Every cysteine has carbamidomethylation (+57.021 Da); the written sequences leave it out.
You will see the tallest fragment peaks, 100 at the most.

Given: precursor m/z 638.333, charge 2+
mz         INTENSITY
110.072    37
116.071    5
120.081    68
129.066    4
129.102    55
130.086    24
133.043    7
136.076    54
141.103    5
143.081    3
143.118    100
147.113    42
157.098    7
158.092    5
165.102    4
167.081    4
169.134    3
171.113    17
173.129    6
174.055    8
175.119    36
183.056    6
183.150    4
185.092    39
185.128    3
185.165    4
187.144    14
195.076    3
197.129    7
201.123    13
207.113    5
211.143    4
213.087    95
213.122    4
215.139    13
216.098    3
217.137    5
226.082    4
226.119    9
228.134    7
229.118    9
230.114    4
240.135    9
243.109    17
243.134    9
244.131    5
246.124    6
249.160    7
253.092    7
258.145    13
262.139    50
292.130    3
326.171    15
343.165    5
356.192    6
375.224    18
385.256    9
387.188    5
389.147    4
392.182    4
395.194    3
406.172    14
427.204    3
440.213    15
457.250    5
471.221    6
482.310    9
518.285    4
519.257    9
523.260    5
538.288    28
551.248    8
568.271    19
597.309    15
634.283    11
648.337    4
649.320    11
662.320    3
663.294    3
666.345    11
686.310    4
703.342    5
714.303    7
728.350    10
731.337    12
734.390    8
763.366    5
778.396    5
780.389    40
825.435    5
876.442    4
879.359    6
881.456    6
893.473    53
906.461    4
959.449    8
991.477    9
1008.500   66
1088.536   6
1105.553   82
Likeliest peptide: GLPDLNQYLDK
Estimated probability: 99%
Mods: none; Theoretical neutral mass: 1274.6507 Da; Matched intensity: 66%; Neutral mass: 1274.651 Da; Cleavage: one end was not made by the enzyme; Order not fixed by the main ion series: G1-L2
Explained peaks: y1-H2O at 129.102 | y1-NH3 at 130.086 | Y immonium at 136.076 | a2 at 143.118 | y1 at 147.113 | b2 at 171.113 | int. LP-CO at 183.150 | int. PD-CO at 185.092 | int. DL-CO at 201.123 | int. LP at 211.143 | int. PD at 213.087 | int. LN at 228.134 | int. DL at 229.118 | int. NQ at 243.109 | y2-H2O at 244.131 | y2 at 262.139 | int. QY at 292.130 | int. LPD at 326.171 | int. LNQ at 356.192 | y3 at 375.224 | int. YLD at 392.182 | int. NQY at 406.172 | int. PDLN at 440.213 | int. DLNQ at 471.221 | int. LNQY at 519.257 | y4 at 538.288 | int. PDLNQ at 568.271 | y5-H2O at 648.337 | y5-NH3 at 649.320 | y5 at 666.345 | int. PDLNQY at 731.337 | y6-NH3 at 763.366 | y6 at 780.389 | y7-NH3 at 876.442 | y7 at 893.473 | y8-NH3 at 991.477 | y8 at 1008.500 | y9-NH3 at 1088.536 | y9 at 1105.553

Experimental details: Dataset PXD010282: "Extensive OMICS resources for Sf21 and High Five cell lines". The study's record names Spodoptera frugiperda and Trichoplusia ni. Digestion protease: trypsin. These are deconvoluted peaks, so an ion of higher charge, the precursor included, can appear at its 1+ m/z.